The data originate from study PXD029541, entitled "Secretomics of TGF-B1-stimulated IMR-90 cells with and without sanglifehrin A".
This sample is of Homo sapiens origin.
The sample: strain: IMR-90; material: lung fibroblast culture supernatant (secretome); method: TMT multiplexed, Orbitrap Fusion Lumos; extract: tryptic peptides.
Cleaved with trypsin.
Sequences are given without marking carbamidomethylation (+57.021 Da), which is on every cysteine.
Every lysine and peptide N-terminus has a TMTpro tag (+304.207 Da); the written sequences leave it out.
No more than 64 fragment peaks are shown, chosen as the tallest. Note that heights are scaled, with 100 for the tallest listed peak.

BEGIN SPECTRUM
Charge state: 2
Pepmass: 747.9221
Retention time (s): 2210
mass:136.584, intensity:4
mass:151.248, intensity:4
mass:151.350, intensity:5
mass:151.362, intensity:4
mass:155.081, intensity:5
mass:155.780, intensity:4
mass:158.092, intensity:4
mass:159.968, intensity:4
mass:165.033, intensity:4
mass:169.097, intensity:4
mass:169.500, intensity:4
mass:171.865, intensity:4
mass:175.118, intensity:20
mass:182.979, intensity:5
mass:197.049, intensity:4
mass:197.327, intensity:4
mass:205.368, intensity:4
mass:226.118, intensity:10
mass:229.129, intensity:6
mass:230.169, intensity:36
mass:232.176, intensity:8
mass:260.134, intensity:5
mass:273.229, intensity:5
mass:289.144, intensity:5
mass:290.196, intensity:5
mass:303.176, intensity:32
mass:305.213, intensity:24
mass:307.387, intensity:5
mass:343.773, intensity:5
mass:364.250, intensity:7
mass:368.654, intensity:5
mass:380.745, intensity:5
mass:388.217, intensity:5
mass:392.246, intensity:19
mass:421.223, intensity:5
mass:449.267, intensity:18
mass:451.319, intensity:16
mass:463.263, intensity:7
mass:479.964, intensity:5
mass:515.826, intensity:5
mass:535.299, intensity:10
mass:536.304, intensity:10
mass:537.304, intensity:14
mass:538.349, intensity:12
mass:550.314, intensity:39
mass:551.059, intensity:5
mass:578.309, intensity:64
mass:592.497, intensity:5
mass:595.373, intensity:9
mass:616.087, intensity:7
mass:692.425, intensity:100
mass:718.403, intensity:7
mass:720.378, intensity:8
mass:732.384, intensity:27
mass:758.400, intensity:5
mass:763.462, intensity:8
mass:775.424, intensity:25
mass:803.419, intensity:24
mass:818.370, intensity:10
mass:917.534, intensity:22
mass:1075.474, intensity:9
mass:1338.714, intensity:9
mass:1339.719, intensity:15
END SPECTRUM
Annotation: 451.319 = y(1) +K, 538.349 = y(2) +S, 595.373 = y(3) +G, 692.425 = y(4) +P, 763.462 = y(5) +A, 917.534 = y(7) +PG, 392.246 = b(1) +S, 449.267 = b(2) +G, 578.309 = b(3) +E, 732.384 = b(5) +PG, 803.419 = b(6) +A, 364.250 = a(1), 550.314 = a(3), 775.424 = a(6), 155.081 = PG internal, 169.097 = AP internal, 226.118 = PGA internal, 305.213 = whole tag
Candidate sequences:
* SGEPGAPGSK (99%)
Modifications: only the fixed ones
Calculated mass: 1493.8335 Da
Share of listed intensity explained: 56%
Specificity: one end was not made by the enzyme